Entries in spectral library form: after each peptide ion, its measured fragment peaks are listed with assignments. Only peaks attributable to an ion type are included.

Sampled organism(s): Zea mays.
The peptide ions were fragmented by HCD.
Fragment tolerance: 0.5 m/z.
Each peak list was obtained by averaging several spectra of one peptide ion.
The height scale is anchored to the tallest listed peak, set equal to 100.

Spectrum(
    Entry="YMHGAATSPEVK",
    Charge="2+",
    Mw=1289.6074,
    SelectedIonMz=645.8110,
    mz=[246.21, 498.95, 559.40, 564.47, 631.38, 660.50, 731.49, 732.44, 801.43, 819.47, 859.55, 860.52],
    ab=[25, 100, 8, 8, 9, 9, 12, 8, 9, 11, 59, 17],
    ion=["y2+", "y10++", "y5+", "y11++", "b6+", "y6+", "y7+", "b7+", "b8-H2O+", "b8+", "y9+", "y9+ iso1"]
)
Match probability: 99%

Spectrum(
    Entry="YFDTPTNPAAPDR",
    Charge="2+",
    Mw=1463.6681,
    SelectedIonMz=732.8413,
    mz=[175.12, 283.18, 311.19, 387.26, 426.26, 440.24, 458.32, 578.07, 626.39, 627.43, 697.44, 724.06, 740.54, 841.54, 842.55, 938.54, 939.56, 1039.63, 1154.67],
    ab=[28, 76, 24, 31, 20, 10, 11, 8, 73, 28, 8, 10, 10, 12, 8, 100, 64, 17, 33],
    ion=["y1+", "a2+", "b2+", "y3+", "b3+", "y4-H2O+", "y4+", "y11++", "y6+", "y6+ iso1", "a6+", "prec-H2O++", "y7+", "y8+", "y8+ iso1", "y9+", "y9+ iso1", "y10+", "y11+"]
)
Match probability: 99%

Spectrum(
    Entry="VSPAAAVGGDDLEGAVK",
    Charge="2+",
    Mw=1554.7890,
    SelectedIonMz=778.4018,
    mz=[147.09, 169.08, 256.20, 266.21, 355.29, 374.29, 398.30, 426.25, 452.29, 469.37, 479.36, 497.40, 498.44, 503.42, 596.38, 616.41, 685.42, 731.56, 903.58, 904.59, 960.61, 961.64, 1059.58, 1060.67, 1130.67, 1131.64, 1201.71, 1202.70, 1272.72, 1273.62],
    ab=[11, 28, 6, 8, 9, 20, 14, 10, 6, 11, 8, 21, 9, 8, 7, 12, 26, 5, 21, 9, 100, 32, 43, 18, 32, 12, 19, 9, 11, 7],
    ion=["y1+", "b2-H2O+", "a3+", "b3-H2O+", "b4+", "y4+", "a5+", "b5+", "y9++", "a6+", "b6-H2O+", "b6+", "b6+ iso1", "y5+", "b7+", "y6+", "y15++", "y7+", "y9+", "y9+ iso1", "y10+", "y10+ iso1", "y11+", "y11+ iso1", "y12+", "y12+ iso1", "y13+", "y13+ iso1", "y14+", "y14+ iso1"]
)
Match probability: 99%